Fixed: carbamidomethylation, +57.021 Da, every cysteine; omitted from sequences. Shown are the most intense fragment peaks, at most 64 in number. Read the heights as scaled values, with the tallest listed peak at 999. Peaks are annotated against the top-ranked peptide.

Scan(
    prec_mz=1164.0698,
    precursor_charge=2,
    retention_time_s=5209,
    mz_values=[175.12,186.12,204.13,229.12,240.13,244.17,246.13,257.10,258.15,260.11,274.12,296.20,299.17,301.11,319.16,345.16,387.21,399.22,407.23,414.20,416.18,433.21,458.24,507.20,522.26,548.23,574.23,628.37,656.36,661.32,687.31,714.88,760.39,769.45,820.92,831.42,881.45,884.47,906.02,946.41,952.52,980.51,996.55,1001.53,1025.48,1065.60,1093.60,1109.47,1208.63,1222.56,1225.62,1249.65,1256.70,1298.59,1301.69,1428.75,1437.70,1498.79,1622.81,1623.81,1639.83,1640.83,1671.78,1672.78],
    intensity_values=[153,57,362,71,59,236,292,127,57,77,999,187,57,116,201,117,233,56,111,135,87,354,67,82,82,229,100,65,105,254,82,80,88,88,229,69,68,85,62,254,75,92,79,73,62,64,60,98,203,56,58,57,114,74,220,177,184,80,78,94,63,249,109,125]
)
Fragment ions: 186.12 is y2-H2O, 204.13 is y2, 229.12 is internal LD, 246.13 is a2, 274.12 is b2, 299.17 is internal IAN, 301.11 is internal AND, 319.16 is y3, 345.16 is internal CIA, 387.21 is b3, 399.22 is internal AVLD, 414.20 is internal IAND, 416.18 is y4-NH3, 433.21 is y4, 458.24 is b4, 548.23 is y5, 661.32 is y6, 687.31 is b6, 714.88 is y14++, 760.39 is y7, 820.92 is y16++, 831.42 is y8, 881.45 is b17-H2O++, 1001.53 is y10, 1256.70 is y12, 1428.75 is y14, 1622.81 is y16-H2O, 1623.81 is y16-NH3, 1640.83 is y16
ID: ICIANDPDGDRVGLAVLDNDGK
Reliability: high, 99%
Chemical formula: C96H159N29O36S
Calculated monoisotopic mass: 2326.1223 Da
Precursor mass error: +1.2 ppm
Matched intensity: 58%
Backbone bonds with an ion: 14 of 21
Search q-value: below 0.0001
From protein: Phosphoglucomutase/phosphomannomutase, alpha/beta/alpha domain II (pgm, D5RAG9)
Location: 316-337
Taxon: Fusobacterium nucleatum
Observed mass: 2326.125 Da
Order not shown by the fragments: I1-C2, N5-D6, P7-D8, G9-D10, R11-V12, G13-L14, G21-K22

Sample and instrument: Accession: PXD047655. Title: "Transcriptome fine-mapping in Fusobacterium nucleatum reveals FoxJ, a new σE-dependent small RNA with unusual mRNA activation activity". organism=Fusobacterium nucleatum subsp. nucleatum ATCC 23726. Recorded for this sample: strain: ATCC 23726; material: cells; genome: NZ_CP028109.1. Cleaved with trypsin. The peptide ions were fragmented by HCD; the mass spectrometer was Orbitrap Fusion.